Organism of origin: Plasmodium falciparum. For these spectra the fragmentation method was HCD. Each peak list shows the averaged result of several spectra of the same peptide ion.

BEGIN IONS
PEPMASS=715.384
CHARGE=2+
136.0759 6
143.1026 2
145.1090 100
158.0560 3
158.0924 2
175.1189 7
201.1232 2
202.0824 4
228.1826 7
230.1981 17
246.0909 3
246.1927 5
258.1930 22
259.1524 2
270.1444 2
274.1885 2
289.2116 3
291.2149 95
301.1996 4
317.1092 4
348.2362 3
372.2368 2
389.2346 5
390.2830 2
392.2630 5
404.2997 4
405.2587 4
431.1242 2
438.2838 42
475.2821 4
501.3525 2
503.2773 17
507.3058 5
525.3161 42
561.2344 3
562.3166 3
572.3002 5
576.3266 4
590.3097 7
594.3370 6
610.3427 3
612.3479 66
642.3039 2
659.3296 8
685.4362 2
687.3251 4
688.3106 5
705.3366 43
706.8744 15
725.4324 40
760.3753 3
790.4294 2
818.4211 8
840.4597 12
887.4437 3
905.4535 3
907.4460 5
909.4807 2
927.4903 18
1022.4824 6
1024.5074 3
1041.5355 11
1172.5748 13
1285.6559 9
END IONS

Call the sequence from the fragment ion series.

Neutral mass 1428.753 Da (precursor m/z 715.384, 2+).

y ladder (C-terminus first), start = water + proton (19.018):
y1 291.2149: +272.1971 = K(+144.10)
y2 438.2838: +147.0689 = F
y3 525.3161: +87.0323 = S
y4 612.3479: +87.0318 = S
y5 725.4324: +113.0845 = L/I
y6 840.4597: +115.0273 = D
y7 927.4903: +87.0306 = S
y8 1041.5355: +114.0452 = N
y9 1172.5748: +131.0393 = M
Beyond the last y ion, up to the whole peptide (MH+): 257.19 = L/I with the terminal +144.10

b ladder, starting at 1.007 for a proton, read from the N-terminus:
b1 258.1930: +257.1857 = L/I with the terminal +144.10
b2 389.2346: +131.0416 = M
b3 503.2773: +114.0427 = N
b4 590.3097: +87.0324 = S
b5 705.3366: +115.0269 = D
b6 818.4211: +113.0845 = L/I
b7 905.4535: +87.0324 = S
Difference between MH+ less water and the last b ion: 506.30 = an unread stretch

With a calculated mass of 1428.753 Da, [iTRAQ4plex]-IMNSDISSFK[iTRAQ4plex] is the matched peptide. These steps cannot tell L from I.

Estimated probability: 0.99
Fragment assignments:
145.11	cleaved tag
291.21	y1
612.35	y4
705.34	b5
525.32	y3
438.28	y2
725.43	y5
258.19	b1
927.49	y7
230.20	a1
503.28	b3
706.87	parent-NH3++
1172.57	y9
840.46	y6
1041.54	y8
818.42	b6
590.31	b4
594.34	y4-H2O
389.23	b2
688.31	b5-NH3
507.31	y3-H2O
572.30	b4-H2O
475.28	a3
317.11	internal NSD
202.08	internal NS
687.33	b5-H2O
562.32	a4
246.09	internal MN
1024.51	y8-NH3
887.44	b7-H2O
905.45	b7
201.12	internal IS
909.48	y7-H2O
274.19	y1-NH3
790.43	a6